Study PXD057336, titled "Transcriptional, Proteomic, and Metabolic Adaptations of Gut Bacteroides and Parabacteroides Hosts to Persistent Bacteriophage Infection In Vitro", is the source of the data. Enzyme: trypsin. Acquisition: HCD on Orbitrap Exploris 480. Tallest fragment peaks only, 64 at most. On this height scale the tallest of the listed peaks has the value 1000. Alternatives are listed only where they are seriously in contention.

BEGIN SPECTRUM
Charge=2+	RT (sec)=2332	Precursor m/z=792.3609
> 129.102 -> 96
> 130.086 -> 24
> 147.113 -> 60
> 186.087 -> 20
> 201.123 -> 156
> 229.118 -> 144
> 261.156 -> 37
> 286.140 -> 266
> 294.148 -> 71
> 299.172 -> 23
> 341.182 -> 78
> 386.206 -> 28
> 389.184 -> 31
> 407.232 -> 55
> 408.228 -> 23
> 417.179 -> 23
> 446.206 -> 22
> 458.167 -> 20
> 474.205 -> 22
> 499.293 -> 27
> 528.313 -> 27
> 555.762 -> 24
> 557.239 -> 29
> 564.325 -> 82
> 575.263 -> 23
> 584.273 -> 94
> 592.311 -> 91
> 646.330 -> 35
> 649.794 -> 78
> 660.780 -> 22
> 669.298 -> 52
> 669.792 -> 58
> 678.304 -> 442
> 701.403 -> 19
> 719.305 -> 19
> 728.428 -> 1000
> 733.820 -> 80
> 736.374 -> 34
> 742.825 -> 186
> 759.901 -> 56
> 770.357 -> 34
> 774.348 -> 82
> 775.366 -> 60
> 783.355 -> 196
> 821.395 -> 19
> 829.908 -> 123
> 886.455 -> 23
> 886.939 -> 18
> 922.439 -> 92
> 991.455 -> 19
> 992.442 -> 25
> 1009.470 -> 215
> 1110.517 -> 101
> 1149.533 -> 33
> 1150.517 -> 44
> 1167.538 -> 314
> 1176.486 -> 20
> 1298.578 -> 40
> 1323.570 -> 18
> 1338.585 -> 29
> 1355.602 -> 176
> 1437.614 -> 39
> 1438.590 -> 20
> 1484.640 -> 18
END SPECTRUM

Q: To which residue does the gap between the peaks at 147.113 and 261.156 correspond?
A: Here the gap is 114.043, a match for asparagine (N) with its residue mass of 114.043.

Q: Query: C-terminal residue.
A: Residue: lysine (K).

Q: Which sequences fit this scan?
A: VEGMGTSEGGDRFNK
Reliability: 99%

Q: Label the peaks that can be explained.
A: 129.102 -> y1-H2O; 130.086 -> y1-NH3; 147.113 -> y1; 201.123 -> a2; 229.118 -> b2; 261.156 -> y2; 286.140 -> b3; 389.184 -> a4; 408.228 -> y3; 417.179 -> b4; 446.206 -> a5; 474.205 -> b5; 555.762 -> y10++; 557.239 -> b6-H2O; 564.325 -> y4; 575.263 -> y11-H2O++; 584.273 -> y11++; 649.794 -> y12++; 669.298 -> y13-H2O++; 669.792 -> y13-NH3++; 678.304 -> y13++; 719.305 -> b14++; 733.820 -> y14-H2O++; 736.374 -> y6; 742.825 -> y14++; 783.355 -> p-H2O++; 922.439 -> y8; 991.455 -> y9-H2O; 992.442 -> y9-NH3; 1009.470 -> y9; 1110.517 -> y10; 1149.533 -> y11-H2O; 1150.517 -> y11-NH3; 1167.538 -> y11; 1176.486 -> b12; 1298.578 -> y12; 1323.570 -> b13; 1338.585 -> y13-NH3; 1355.602 -> y13; 1437.614 -> b14; 1484.640 -> y14